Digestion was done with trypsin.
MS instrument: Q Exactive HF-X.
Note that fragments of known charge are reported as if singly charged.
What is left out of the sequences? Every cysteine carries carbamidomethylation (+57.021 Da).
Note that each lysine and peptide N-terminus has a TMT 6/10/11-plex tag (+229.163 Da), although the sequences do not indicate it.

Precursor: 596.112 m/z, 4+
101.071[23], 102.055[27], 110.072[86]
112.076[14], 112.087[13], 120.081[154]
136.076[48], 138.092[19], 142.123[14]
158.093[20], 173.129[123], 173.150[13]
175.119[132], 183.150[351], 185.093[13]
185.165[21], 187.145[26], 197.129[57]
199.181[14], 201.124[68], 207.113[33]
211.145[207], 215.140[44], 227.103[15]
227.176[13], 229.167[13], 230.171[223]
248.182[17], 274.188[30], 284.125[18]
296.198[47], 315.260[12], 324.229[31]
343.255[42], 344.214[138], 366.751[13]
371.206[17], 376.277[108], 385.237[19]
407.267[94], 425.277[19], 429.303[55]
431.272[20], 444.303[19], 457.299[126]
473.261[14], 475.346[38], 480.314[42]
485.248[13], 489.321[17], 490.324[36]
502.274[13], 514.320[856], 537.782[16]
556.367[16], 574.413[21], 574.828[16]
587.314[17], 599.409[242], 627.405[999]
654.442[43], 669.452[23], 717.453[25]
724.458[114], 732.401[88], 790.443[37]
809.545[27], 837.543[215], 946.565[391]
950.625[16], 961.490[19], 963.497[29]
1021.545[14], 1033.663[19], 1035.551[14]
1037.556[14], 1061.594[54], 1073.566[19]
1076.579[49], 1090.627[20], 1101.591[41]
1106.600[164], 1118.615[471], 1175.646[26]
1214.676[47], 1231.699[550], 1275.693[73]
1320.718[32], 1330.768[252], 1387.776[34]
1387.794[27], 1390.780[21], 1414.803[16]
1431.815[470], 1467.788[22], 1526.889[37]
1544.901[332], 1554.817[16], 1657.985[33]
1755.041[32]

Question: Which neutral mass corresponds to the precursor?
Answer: The calculation (m/z − 1.00728) × 4 returns 2380.419 Da.

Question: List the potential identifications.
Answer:
* NLGIPIITVLGDSKNNVR - 99%

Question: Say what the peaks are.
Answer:
  112.087 R-NH3 immonium
  158.093 y1-NH3
  173.129 internal TV-CO
  175.119 y1
  183.150 internal IP-CO
  187.145 internal IT-CO
  197.129 internal IT-H2O
  199.181 internal II-CO
  201.124 internal TV
  211.145 internal IP
  215.140 internal IT
  227.176 internal II
  230.171 tag ion
  274.188 y2
  324.229 internal IPI
  344.214 b1
  371.206 y3-NH3
  425.277 internal PIIT
  429.303 a2
  457.299 b2
  485.248 y4-NH3
  502.274 y4
  514.320 b3
  599.409 a4
  627.405 b4
  724.458 b5
  809.545 a6
  837.543 b6
  946.565 y6
  950.625 b7
  1033.663 b8-H2O
  1061.594 y7
  1101.591 y8-NH3
  1118.615 y8
  1214.676 y9-NH3
  1231.699 y9
  1330.768 y10
  1431.815 y11
  1526.889 y12-H2O
  1544.901 y12
  1657.985 y13
  1755.041 y14